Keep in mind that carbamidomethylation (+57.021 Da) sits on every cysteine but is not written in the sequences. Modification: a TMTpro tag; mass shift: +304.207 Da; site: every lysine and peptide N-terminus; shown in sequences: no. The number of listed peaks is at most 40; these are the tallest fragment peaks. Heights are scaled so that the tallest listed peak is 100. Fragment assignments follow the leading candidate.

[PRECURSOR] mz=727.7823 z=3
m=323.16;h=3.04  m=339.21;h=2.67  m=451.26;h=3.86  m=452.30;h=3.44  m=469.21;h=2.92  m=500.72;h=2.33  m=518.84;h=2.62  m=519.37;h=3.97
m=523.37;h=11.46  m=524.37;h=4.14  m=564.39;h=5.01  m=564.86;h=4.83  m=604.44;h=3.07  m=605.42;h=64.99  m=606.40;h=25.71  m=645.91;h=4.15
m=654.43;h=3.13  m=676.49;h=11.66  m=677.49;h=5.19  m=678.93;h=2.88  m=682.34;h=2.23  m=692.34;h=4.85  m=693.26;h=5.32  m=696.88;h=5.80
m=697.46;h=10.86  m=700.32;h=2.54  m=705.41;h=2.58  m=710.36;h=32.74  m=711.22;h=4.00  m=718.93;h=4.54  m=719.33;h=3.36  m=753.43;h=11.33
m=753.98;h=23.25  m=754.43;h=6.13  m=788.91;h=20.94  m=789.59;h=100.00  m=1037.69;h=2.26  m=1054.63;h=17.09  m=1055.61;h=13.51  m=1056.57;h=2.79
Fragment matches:
  451.26 y1+ +K
  605.42 y3+ +PG
  676.49 y4+ +A
  789.59 y5+ +L
  564.39 y8++ +PQL
  1054.63 b7+
  696.88 b10++ +PQL
  753.43 b11++ +L
  788.91 b12++ +A
  518.84 b7-H2O++
  606.40 y3+ isotope
  677.49 y4+ isotope
  1055.61 b7+ isotope
Putative peptide: GFVFVTVPQLLAPGK (prob. 0.90)
PTMs: only the fixed ones; Precursor mass error: +1.5 ppm; Intensity explained: 64%; Order taken from the database: G1-V7, P8-L10, P13-G14

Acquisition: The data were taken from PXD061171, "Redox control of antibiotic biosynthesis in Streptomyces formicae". Species of origin: Streptomyces formicae. Sample details: material: whole-cell biomass; medium: SFM agar; time: 5 days growth. Peptides were produced with trypsin as the protease. For these measurements the instrument was Orbitrap Eclipse and fragmentation was done by CID. Fragment m/z values are accurate only to about 0.5.